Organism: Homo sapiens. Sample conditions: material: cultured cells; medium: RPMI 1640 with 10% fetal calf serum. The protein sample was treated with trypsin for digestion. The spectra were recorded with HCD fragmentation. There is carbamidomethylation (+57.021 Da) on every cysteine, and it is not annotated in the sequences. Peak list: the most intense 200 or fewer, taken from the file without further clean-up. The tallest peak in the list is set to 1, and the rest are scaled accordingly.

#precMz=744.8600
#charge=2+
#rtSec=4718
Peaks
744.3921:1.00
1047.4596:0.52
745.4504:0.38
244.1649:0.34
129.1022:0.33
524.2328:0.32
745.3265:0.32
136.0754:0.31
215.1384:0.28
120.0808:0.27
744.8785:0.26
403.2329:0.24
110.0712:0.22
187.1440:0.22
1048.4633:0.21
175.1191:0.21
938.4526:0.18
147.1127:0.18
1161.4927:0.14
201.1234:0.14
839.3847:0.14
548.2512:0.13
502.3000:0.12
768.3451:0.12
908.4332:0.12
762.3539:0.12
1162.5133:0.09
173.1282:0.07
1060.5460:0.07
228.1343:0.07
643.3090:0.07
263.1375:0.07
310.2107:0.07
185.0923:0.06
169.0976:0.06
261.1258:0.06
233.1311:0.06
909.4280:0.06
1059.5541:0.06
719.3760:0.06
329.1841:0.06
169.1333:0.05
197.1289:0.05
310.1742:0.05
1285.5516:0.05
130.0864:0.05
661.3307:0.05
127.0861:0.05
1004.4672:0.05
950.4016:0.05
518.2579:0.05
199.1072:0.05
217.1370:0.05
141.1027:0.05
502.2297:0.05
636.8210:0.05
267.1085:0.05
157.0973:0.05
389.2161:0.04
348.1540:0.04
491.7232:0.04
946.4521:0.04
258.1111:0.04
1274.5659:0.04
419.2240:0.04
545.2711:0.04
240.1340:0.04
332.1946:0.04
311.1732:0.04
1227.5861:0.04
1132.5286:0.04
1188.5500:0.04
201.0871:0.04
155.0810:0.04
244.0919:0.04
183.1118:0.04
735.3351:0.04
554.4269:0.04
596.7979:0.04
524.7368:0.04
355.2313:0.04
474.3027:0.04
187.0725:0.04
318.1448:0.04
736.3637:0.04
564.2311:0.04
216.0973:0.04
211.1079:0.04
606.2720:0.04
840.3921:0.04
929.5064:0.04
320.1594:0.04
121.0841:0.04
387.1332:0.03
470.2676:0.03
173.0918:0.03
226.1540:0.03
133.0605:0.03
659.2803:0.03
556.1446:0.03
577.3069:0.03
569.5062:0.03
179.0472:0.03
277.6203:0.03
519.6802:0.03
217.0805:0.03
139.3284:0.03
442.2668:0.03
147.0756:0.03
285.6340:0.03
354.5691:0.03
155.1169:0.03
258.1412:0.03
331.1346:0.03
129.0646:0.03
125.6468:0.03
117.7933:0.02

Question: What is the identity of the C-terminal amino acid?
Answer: The residue is lysine (K).

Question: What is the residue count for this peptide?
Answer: Peptide length = 13 residues.

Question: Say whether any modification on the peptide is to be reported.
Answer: No.

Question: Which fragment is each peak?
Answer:
147.1127 → y1 +K
244.1649 → y2 +P
548.2512 → y5 +SGC
661.3307 → y6 +I
950.4016 → y8 +CE
1047.4596 → y9 +P
524.2328 → y9^2
1161.4927 → y10 +N
1274.5659 → y11 +I
215.1384 → b2 +LT
442.2668 → b4 +IN
129.1022 → y1-18
130.0864 → y1-17
226.1540 → y2-18
197.1289 → b2-18
310.2107 → b3-18
187.1440 → a2
387.1332 → internal PCE
524.7368 → y9^2 isotope
1048.4633 → y9 isotope

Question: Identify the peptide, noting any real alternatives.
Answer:
1. LTINPCEISGCPK [very high, 99%]

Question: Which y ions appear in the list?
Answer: y1, y2, y5, y6, y8, y9, y10 and y11.

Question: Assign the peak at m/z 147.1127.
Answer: m/z 147.1127 = y1; the last residue (K), charge 1+.

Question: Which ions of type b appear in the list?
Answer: b2 and b4.

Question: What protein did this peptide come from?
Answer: Proteasome activator complex subunit 4 (PSME4, Q14997), residues 1222 to 1234.